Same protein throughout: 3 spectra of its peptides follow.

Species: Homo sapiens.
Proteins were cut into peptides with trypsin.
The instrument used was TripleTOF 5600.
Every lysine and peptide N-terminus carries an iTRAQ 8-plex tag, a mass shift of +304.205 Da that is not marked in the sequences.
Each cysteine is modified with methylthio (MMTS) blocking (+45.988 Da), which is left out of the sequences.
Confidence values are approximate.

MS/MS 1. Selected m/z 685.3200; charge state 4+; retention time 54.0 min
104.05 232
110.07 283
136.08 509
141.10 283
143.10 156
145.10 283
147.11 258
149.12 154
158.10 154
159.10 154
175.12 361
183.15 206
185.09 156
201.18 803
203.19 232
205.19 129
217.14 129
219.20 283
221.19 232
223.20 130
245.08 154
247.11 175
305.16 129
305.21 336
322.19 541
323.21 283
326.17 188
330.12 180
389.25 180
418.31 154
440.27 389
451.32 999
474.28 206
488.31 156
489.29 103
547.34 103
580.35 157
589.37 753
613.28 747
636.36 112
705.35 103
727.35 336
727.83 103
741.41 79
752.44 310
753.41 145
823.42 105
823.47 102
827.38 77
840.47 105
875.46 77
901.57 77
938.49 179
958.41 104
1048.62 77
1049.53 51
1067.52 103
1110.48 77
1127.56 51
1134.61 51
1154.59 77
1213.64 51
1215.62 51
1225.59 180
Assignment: IRCEEEDVEMSEDAYTVLTR, probability 99%
Ion assignments: 104.05 = immonium M, 136.08 = immonium Y, 158.10 = y1-17, 175.12 = y1, 389.25 = y3, 488.31 = y4, 589.37 = y5, 613.28 = b7(2+), 727.35 = b9(2+), 752.44 = y6, 823.47 = y7, 827.38 = b11-18(2+), 938.49 = y8, 958.41 = b13(2+), 1049.53 = y9-18, 1067.52 = y9, 1154.59 = y10

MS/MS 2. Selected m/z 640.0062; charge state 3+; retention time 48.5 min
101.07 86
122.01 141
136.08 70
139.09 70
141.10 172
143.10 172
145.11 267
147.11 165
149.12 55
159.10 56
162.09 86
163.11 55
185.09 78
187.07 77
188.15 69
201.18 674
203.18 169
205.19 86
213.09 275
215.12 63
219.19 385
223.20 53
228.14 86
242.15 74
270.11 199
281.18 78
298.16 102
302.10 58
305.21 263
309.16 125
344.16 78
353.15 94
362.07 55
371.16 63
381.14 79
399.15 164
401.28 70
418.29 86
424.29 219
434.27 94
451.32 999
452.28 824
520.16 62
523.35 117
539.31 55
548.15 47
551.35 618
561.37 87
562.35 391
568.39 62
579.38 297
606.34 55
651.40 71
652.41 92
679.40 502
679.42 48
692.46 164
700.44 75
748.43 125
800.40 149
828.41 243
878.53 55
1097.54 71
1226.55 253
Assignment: FVQCPDGELQK, probability 99%
Ion assignments: 185.09 = PD-28 internal, 213.09 = PD internal, 228.14 = VQ internal, 242.15 = LQ internal, 270.11 = PDG internal, 302.10 = DGE internal, 305.21 = intact tag, 399.15 = PDGE internal, 424.29 = a1, 451.32 = y1, 452.28 = b1, 523.35 = a2, 551.35 = b2, 561.37 = y2-18, 562.35 = y2-17, 579.38 = y2, 679.40 = b3, 692.46 = y3, 800.40 = a4, 828.41 = b4, 878.53 = y5, 1226.55 = b8

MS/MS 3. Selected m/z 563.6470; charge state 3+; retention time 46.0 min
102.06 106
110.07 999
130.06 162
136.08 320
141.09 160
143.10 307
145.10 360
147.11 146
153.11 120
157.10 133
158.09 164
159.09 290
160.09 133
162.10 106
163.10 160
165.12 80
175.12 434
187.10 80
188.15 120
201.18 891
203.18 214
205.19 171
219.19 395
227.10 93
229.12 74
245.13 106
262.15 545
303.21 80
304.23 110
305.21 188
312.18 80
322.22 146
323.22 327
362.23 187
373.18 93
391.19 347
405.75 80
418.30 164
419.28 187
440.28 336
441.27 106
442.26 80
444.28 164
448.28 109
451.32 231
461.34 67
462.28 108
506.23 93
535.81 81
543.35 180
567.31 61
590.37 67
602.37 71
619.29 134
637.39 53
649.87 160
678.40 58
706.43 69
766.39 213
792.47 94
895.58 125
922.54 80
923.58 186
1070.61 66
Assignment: RVYSLFLDESR, probability 99%
Ion assignments: 102.06 = immonium E, 136.08 = immonium Y, 158.09 = y1-17, 175.12 = y1, 187.10 = y3-18(2+), 245.13 = y2-17, 262.15 = y2, 305.21 = intact tag, 362.23 = b3(2+), 373.18 = y3-18, 391.19 = y3, 462.28 = b5(2+), 506.23 = y4, 535.81 = b6(2+), 543.35 = b2-17, 619.29 = y5, 649.87 = b8(2+), 706.43 = b3-17, 792.47 = b4-18, 923.58 = b5, 1070.61 = b6

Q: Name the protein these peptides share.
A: RuvB-like 2 (RUVBL2, Q9Y230).

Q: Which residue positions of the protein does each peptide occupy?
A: FVQCPDGELQK (224-234), IRCEEEDVEMSEDAYTVLTR (373-392), RVYSLFLDESR (428-438).

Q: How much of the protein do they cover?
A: That is 42 of 463 residues, so 9%.